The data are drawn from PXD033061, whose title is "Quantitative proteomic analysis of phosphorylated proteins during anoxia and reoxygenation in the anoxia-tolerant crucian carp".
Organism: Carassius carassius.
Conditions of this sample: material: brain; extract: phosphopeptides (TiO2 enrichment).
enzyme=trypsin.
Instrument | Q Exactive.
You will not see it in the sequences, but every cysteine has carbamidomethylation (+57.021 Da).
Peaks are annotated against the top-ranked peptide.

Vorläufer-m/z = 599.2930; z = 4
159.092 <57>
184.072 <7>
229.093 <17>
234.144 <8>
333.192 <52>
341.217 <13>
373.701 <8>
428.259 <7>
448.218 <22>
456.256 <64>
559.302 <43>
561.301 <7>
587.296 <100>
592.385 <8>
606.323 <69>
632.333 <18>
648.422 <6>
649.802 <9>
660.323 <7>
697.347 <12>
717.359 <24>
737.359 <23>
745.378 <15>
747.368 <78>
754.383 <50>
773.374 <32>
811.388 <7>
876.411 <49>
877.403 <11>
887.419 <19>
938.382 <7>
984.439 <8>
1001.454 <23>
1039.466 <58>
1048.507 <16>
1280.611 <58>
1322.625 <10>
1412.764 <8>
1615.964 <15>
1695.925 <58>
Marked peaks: 234.144 y2+ +SK; 606.323 y5+ +PFQ; 1280.611 y11+; 697.347 y12++ +L; 811.388 y14++ +NN; 456.256 b4+; 587.296 b5+ +M; 773.374 b6+ +W; 887.419 b7+ +N; 1001.454 b8+ +N; 717.359 y6-NH3+; 984.439 b8-NH3+; 649.802 b11-H2O++; 428.259 a4+; 559.302 a5+; 745.378 a6+; 229.093 int NN; 159.092 imm. W
First choice: RLGEMWNNLSDSEKQPFQSK (probable)
Elemental formula: C103H160N30O34S; Calculated monoisotopic mass: 2393.1434 Da; Bond coverage: 8 of 19; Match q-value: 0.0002; Source protein: High mobility group protein B3b (hmgb3b, A0A6P6IV35); Location: 127-146; Order not shown by the fragments: R1-E4, S10-Q15, P16-Q18, S19-K20